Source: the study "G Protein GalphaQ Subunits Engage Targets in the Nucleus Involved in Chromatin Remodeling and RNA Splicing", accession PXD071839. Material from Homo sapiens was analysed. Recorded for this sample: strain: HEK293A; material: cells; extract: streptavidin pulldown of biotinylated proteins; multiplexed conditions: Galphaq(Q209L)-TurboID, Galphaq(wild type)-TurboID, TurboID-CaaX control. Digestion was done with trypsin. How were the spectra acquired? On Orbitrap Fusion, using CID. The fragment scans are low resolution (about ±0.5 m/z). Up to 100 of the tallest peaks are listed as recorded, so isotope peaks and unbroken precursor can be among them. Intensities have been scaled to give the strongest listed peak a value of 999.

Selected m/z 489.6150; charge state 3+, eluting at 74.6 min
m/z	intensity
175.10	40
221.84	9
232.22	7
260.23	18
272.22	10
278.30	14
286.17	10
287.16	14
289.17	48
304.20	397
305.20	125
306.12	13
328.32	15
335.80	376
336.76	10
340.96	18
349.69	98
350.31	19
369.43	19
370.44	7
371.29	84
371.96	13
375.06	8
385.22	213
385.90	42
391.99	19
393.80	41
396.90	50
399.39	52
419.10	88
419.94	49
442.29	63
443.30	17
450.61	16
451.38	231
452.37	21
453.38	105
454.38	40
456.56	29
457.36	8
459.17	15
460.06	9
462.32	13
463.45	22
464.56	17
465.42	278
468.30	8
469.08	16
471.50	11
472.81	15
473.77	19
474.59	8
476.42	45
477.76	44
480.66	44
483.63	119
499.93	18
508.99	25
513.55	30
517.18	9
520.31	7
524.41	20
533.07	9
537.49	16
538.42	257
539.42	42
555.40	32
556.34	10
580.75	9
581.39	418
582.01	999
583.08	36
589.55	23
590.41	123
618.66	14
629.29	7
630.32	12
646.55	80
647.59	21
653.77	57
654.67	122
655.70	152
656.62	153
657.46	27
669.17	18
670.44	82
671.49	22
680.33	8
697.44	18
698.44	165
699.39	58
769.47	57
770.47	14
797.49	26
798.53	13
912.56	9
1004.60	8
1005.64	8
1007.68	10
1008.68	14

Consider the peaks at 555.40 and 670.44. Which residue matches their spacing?
Taking the difference yields 115.04, in agreement with aspartate (D), residue mass 115.03.

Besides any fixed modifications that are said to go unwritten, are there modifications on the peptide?
Yes, this peptide has a TMTpro tag on the N-terminus, carbamidomethylation on C5 and a TMTpro tag on K7.

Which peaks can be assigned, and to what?
451.38 (y1), 538.42 (y2), 698.44 (y3), 349.69 (y3++), 797.49 (y4), 399.39 (y4++), 513.55 (y6++), 442.29 (b1), 555.40 (b2), 670.44 (b3), 335.80 (b3++), 769.47 (b4), 385.22 (b4++), 465.42 (b5++), 508.99 (b6++), 483.63 (prec-H2O+++), 443.30 (b1 iso1), 452.37 (y1 iso1), 539.42 (y2 iso1), 556.34 (b2 iso1), 671.49 (b3 iso1), 699.39 (y3 iso1), 770.47 (b4 iso1), 798.53 (y4 iso1)

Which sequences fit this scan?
{"[TMTpro]-HIDVC[Carbamidomethyl]SK[TMTpro]": "99%"}

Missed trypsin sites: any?
Count: 0.

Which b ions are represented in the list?
b1, b2, b3, b4, b5 and b6.